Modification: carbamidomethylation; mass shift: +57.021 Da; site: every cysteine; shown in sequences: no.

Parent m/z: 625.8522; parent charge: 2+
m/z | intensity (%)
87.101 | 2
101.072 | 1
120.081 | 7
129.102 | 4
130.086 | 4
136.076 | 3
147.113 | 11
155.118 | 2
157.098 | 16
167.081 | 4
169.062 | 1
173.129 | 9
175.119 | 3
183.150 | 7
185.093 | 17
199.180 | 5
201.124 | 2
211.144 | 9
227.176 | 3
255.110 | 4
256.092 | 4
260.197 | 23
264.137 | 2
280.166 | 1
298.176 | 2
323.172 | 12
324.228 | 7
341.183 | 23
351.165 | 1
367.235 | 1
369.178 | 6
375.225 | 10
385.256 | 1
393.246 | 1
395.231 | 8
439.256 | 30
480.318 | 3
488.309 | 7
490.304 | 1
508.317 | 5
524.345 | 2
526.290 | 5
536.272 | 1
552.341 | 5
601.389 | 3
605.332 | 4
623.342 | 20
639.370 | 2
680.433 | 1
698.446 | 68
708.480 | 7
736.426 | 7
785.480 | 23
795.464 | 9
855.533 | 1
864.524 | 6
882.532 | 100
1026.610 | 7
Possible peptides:
  [-17.0265]-QGSLPSPLLDIK [0.99]
Formula: C57H95N13O18; Theoretical neutral mass: 1249.6918 Da; Precursor mass error: -1.6 ppm; Share of listed intensity explained: 84%; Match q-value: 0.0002; Residues the ladder does not order: Q1-G2
Peaks accounted for: 882.532 -> y8; 698.446 -> y6; 439.256 -> int. PLLD; 341.183 -> a4; 785.480 -> y7; 260.197 -> y2; 623.342 -> int. PSPLLD; 185.093 -> int. PS; 157.098 -> int. PS-CO; 147.113 -> y1; 375.225 -> y3; 173.129 -> int. SL-CO; 211.144 -> int. LP; 395.231 -> int. LPSP; 488.309 -> y4; 183.150 -> int. LP-CO; 324.228 -> int. PLL; 369.178 -> b4; 864.524 -> y8-H2O; 199.180 -> int. LL-CO; 552.341 -> int. PLLDI; 508.317 -> int. PSPLL; 129.102 -> y1-H2O; 130.086 -> y1-NH3; 256.092 -> b3; 167.081 -> int. PS-H2O; 601.389 -> y5; 227.176 -> int. LL; 298.176 -> int. SLP; 201.124 -> int. SL; 393.246 -> y7²⁺; 169.062 -> b2; 351.165 -> b4-H2O; 280.166 -> int. SLP-H2O; 101.072 -> immonium Q; 680.433 -> y6-H2O

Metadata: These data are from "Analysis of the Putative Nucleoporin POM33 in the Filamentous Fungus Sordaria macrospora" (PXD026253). The sample derives from Sordaria macrospora. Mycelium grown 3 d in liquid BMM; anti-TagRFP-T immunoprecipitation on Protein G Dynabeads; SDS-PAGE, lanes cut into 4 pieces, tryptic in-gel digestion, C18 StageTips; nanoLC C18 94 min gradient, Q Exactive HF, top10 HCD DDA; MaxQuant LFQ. The sample: material: mycelium; medium: biomalt maize medium (BMM), liquid; time: 3 days growth; extract: anti-TagRFP-T pulldown, in-gel tryptic digest. Cleavage enzyme: trypsin. For these measurements the instrument was Q Exactive HF. Fragments with a clear isotope pattern were recalculated as singly charged ions.